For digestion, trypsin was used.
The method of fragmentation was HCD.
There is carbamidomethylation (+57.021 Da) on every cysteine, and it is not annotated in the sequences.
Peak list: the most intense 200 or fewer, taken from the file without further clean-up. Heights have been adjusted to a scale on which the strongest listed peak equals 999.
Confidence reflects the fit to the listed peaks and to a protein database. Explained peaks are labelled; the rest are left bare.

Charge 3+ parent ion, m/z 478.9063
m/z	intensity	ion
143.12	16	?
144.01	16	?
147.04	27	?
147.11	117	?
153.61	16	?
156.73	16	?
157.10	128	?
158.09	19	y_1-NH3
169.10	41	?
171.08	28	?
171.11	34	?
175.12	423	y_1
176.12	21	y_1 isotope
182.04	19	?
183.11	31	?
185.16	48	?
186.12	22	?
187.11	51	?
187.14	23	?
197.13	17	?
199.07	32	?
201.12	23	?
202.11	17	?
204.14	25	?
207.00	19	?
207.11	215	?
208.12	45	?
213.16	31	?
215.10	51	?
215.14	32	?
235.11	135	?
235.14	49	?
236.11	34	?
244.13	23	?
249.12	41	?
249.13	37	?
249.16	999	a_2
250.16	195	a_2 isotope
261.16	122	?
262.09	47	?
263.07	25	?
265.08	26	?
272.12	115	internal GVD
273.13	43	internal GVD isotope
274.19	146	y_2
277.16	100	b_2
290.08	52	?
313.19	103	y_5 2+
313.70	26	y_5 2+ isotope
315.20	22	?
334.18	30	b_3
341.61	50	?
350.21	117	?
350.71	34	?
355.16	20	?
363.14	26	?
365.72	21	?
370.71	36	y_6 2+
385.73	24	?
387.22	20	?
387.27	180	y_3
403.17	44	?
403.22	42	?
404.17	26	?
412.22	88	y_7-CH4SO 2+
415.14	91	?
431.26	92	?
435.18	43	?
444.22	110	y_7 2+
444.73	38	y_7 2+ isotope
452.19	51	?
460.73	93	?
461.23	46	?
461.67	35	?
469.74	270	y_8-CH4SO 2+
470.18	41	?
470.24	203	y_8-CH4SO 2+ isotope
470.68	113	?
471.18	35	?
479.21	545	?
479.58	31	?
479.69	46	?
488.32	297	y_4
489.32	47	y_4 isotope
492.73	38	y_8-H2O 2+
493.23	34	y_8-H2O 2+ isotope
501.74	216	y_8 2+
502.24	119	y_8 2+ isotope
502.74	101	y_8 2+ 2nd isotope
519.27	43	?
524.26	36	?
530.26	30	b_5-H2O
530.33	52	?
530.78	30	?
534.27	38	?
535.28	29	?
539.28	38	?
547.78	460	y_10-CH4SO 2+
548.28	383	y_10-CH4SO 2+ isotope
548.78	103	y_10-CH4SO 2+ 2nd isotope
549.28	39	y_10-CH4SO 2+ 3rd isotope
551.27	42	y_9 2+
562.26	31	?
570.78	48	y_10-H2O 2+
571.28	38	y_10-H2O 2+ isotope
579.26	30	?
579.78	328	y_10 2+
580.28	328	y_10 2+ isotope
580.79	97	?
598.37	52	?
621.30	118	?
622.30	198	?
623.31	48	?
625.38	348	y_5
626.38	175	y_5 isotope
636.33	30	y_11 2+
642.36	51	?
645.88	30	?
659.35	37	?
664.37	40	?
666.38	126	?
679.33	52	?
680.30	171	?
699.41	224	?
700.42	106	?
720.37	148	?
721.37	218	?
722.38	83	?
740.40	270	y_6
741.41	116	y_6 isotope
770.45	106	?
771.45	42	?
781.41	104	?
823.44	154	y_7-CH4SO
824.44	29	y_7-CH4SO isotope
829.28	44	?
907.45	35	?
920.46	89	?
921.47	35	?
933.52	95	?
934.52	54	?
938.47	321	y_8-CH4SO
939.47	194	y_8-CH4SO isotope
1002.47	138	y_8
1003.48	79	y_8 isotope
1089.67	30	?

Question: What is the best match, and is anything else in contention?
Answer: YIGVDM[Oxidation]DHTLVR 99%

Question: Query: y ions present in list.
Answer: y1, y2, y3, y4, y5, y6, y7, y8, y9, y10 and y11.